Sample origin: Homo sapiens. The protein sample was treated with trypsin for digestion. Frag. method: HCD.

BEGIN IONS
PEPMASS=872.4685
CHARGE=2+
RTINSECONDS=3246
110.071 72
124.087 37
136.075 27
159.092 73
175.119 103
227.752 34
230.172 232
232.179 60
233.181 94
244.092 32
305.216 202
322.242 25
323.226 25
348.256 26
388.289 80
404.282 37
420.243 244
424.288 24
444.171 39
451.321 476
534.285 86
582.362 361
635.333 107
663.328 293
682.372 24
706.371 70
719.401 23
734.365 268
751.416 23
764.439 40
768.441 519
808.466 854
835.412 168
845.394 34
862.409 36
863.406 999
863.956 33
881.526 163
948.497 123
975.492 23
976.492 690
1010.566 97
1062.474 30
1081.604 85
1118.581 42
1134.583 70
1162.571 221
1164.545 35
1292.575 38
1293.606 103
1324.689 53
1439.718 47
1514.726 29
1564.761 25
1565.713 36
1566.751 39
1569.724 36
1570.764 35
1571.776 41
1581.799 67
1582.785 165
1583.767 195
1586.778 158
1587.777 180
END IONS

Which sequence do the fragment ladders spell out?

The precursor sits at m/z 872.4685 with charge 2+, so the neutral mass is 1742.922 Da.

Stepping through the y ions from the C-terminus, beginning from water plus a proton (19.018):
y1 451.321: +432.303 = K(+304.21)
y2 582.362: +131.041 = M
y3 768.441: +186.079 = W
y4 881.526: +113.085 = L/I
y5 1010.566: +129.040 = E
y6 1081.604: +71.038 = A
y8 1324.689: +243.085 = possibly D + Q, or E + N, or G + W
Remainder from the last y ion to MH+: 419.24 = D with the terminal +304.21

Take a proton (1.007) as the start and read the b series from the N-terminus:
b1 420.243: +419.236 = D with the terminal +304.21
b2 534.285: +114.042 = N
b3 663.328: +129.043 = E
b4 734.365: +71.037 = A
b5 863.406: +129.041 = E
b6 976.492: +113.086 = L/I
b7 1162.571: +186.079 = W
b8 1293.606: +131.035 = M
Gap between the last b ion and the whole peptide (MH+, less water): 432.31 = K(+304.21)

The matched peptide reads (tmtpro)-DNEAEIWMK(tmtpro) and has a calculated mass of 1742.916 Da. The mass differences alone cannot distinguish L from I.

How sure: 99%
Assignments: y1 at 451.321, y2 at 582.362, y3 at 768.441, y4 at 881.526, y5 at 1010.566, y6 at 1081.604, y8 at 1324.689, b1 at 420.243, b2 at 534.285, b3 at 663.328, b4 at 734.365, b5 at 863.406, b6 at 976.492, b7 at 1162.571, b8 at 1293.606, y3-NH3 at 751.416, b5-H2O at 845.394, a3 at 635.333, a4 at 706.371, a5 at 835.412, a6 at 948.497, a7 at 1134.583, prec-NH3²⁺ at 863.956, internal NE at 244.092, internal NEAE at 444.171, imm W at 159.092, intact tag at 305.216